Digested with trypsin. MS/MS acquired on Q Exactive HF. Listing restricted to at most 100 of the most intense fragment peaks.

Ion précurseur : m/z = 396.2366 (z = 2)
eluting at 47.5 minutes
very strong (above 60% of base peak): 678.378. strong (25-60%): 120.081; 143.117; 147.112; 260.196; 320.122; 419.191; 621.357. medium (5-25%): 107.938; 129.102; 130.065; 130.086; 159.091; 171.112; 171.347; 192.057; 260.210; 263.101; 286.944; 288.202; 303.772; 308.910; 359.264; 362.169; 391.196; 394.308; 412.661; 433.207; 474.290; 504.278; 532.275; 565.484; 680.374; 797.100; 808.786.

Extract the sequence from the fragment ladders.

Taking the precursor at m/z 396.2366 with its charge of 2+, we get a neutral mass of 790.459 Da.

y ions read from the C-terminal end; the starting point is water plus a proton (19.018):
y1 147.112: +128.094 = K
y2 260.196: +113.084 = L/I
y3 359.264: +99.068 = V
y4 474.290: +115.026 = D
y5 621.357: +147.067 = F
y6 678.378: +57.021 = G
From the last y ion up to MH+: 113.09 = L/I

From a start of one proton (1.007), the b ions read from the N-terminal end:
b2 171.112: +170.105 = maybe A + V, or G + L/I; order not shown
b4 433.207: +262.095 = maybe D + F, or M + M; order not shown
b5 532.275: +99.068 = V
Difference between MH+ less water and the last b ion: 241.18 = maybe K + L/I; order not shown

The matched peptide is LGFDVLK, calculated mass 790.459 Da. The ladders do not distinguish L from I.

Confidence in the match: 99%
Peak assignments: y6 at 678.378, int. GFD at 320.122, y2 at 260.196, F immonium at 120.081, y5 at 621.357, y1 at 147.112, int. GFDV at 419.191, a2 at 143.117, y4 at 474.290, y1-H2O at 129.102, b2 at 171.112, y3 at 359.264, int. FDV at 362.169, b5 at 532.275, int. FD at 263.101, a5 at 504.278, y1-NH3 at 130.086, b4 at 433.207